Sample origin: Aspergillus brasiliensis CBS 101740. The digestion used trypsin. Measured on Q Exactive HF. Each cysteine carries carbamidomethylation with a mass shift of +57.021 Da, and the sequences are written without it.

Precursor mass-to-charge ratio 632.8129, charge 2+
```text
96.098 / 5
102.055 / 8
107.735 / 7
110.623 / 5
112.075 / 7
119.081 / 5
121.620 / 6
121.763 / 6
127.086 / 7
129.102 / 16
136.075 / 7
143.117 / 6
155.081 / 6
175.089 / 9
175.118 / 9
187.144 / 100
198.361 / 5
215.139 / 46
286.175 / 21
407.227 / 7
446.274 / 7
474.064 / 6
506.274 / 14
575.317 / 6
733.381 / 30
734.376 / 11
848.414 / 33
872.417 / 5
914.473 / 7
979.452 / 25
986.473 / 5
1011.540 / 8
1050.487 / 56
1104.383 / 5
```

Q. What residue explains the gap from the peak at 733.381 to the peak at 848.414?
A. The two peaks differ by 115.033; this matches aspartate (D), residue mass 115.027.

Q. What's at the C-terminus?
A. Arginine (R)

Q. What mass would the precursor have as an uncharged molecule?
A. Result 1263.611 Da; calc: (m/z − 1.00728) × 2.

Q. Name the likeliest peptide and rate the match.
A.
1. TIAMDGTEGLTR: very high

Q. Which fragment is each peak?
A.
immonium E 102.06
y1 175.12
a2 187.14
b2 215.14
b3 286.18
y4 446.27
y5 575.32
y7 733.38
y8 848.41
y9 979.45
y10 1050.49